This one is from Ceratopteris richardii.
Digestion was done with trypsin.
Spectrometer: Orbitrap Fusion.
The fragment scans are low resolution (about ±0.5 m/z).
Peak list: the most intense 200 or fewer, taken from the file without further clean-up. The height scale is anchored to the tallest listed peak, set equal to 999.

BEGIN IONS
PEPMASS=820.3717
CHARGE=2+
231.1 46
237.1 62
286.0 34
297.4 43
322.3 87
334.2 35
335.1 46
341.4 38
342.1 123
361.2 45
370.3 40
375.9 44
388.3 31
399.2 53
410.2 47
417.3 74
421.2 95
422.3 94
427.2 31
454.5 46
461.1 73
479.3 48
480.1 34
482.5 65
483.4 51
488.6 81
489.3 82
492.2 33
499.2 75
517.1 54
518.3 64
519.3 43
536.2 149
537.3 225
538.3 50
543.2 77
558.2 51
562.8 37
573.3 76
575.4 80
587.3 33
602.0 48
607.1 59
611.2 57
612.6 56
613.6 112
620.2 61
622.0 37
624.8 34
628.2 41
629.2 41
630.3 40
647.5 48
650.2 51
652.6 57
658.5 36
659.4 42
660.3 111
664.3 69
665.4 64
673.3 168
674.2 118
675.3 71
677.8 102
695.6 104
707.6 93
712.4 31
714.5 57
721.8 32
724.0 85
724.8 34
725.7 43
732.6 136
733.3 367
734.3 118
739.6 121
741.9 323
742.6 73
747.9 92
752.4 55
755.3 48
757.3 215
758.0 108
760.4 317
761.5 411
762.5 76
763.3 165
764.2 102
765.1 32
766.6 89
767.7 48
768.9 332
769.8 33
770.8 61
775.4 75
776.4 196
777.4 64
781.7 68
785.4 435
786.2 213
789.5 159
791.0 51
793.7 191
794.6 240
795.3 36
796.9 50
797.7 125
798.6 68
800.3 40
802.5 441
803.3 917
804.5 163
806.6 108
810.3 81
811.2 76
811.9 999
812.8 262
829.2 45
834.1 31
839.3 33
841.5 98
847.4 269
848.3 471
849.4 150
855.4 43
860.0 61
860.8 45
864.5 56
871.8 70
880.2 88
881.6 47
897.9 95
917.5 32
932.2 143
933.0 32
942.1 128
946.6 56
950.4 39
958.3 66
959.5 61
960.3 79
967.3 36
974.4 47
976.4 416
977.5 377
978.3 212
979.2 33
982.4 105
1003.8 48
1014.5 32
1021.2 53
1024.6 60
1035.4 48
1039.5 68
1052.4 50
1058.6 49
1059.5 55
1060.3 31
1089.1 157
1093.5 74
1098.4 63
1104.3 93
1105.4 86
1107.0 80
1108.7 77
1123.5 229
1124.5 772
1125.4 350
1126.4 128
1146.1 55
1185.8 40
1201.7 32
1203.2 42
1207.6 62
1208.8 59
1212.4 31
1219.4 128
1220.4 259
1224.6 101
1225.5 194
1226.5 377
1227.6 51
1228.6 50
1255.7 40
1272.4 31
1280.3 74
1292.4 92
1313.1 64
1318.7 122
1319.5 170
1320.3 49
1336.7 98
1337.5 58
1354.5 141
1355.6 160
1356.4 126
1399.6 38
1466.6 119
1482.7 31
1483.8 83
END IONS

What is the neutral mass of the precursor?
1638.729 Da = 2 × (m/z − 1.00728).

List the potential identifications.
ASQETFESSHDVFR, near certain, 99%

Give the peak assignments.
  976.4 y_8+
  733.3 b_13++
  760.4 y_6+
  847.4 y_7+
  1123.5 y_9+
  673.3 y_5+
  536.2 y_4+
  1219.4 b_11+
  1318.7 b_12+
  1224.6 y_10+
  1336.7 y_11-NH3+
  421.2 y_3+
  1104.3 b_10+
  322.3 y_2+
  499.2 b_5-H2O+
  664.3 b_6+
  518.3 y_4-H2O+
  1337.5 y_11-NH3+ isotope
  399.2 b_4-NH3+
  950.4 b_9-NH3+

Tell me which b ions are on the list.
b6, b10, b11, b12 and b13.

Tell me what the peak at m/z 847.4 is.
The peak at m/z 847.4 belongs to y_7+, i.e. the last 7 residues (SSHDVFR), charge 1+.

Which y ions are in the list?
y2, y3, y4, y5, y6, y7, y8, y9 and y10.